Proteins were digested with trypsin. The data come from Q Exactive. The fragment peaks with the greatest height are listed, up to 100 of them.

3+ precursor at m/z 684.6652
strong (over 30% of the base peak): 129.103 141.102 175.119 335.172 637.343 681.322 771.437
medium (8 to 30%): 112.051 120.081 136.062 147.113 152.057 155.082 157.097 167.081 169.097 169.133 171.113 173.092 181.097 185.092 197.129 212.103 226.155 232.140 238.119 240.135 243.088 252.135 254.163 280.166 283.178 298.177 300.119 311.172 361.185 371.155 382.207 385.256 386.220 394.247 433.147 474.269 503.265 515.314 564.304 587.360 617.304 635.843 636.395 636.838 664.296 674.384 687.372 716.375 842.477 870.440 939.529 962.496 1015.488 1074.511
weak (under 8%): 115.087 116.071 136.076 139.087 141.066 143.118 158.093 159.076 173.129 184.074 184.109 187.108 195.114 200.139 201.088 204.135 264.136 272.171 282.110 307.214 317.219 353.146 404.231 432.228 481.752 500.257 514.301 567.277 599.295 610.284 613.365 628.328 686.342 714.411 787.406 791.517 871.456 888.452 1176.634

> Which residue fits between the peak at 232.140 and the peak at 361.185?
The two peaks differ by 129.045; this matches glutamate (E), residue mass 129.043.

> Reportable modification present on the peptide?
Yes, the peptide bears phosphorylation on T11.

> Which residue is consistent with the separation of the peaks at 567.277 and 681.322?
Peak-to-peak difference 114.045; matches asparagine (N), residue mass 114.043.

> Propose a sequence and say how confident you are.
APSDPVNPPGT[Phospho]PAPSLLEGR
Assignment confidence: secure
Other candidates: none in contention

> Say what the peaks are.
771.437 (y7), 637.343 (y13-H3PO4++), 681.322 (b7), 141.102 (a2), 175.119 (y1), 232.140 (y2), 674.384 (y6), 238.119 (b3-H2O), 311.172 (int. PVN), 169.097 (b2), 939.529 (y9), 371.155 (b4), 300.119 (int. PSD), 386.220 (y7++), 1015.488 (b11-H3PO4), 474.269 (y4), 587.360 (y5), 280.166 (int. PSL-H2O), 842.477 (y8), 664.296 (b7-NH3), 433.147 (int. PPGT[Phospho]), 252.135 (int. PPG), 361.185 (y3), 181.097 (y3++), 298.177 (int. PSL), 567.277 (b6), 158.093 (y1-NH3), 1176.634 (y12-H3PO4), 282.110 (int. PSD-H2O), 610.284 (int. PSDPVN), 353.146 (b4-H2O), 686.342 (y13++)

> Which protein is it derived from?
ethanolamine-phosphate cytidylyltransferase (NCU04289, Q1K782), residues 2 to 21.

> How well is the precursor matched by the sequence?
The calculated m/z equals 684.6648; accordingly, the error equals +0.6 ppm.